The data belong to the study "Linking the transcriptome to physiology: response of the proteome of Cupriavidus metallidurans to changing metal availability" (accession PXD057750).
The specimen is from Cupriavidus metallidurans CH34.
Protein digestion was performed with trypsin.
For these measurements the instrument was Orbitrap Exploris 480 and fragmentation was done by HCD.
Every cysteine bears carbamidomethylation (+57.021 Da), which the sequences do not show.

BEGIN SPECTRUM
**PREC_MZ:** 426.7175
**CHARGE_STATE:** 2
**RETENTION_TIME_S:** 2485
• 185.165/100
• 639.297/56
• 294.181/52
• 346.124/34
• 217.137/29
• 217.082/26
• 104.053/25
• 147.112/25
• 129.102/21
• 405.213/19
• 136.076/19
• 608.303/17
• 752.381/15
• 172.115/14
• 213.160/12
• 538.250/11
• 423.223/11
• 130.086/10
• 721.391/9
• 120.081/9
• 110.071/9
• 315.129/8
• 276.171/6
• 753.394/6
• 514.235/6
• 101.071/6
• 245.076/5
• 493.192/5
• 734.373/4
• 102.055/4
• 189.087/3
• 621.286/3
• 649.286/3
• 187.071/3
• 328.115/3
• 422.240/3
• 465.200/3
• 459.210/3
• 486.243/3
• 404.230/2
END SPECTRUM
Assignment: MLGEQFK (very strong, 99%)
Mods: none; Precursor mass error: -0.8 ppm; Matched intensity: 41%; Backbone bonds with an ion: 5 of 6; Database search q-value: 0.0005; Source protein: Extra-cytoplasmic Solute Receptor protein (bug, Q1LR19); Residues: 168-174; Stretches of unproven order: G3-E4
Peaks accounted for: {"101.071": "Q immonium", "102.055": "E immonium", "104.053": "M immonium", "120.081": "F immonium", "129.102": "y1-18", "130.086": "y1-17", "147.112": "y1", "217.137": "a2", "276.171": "y2-18", "294.181": "y2", "315.129": "GEQ internal", "404.230": "y3-18", "405.213": "y3-17", "422.240": "y3", "608.303": "y5", "721.391": "y6"}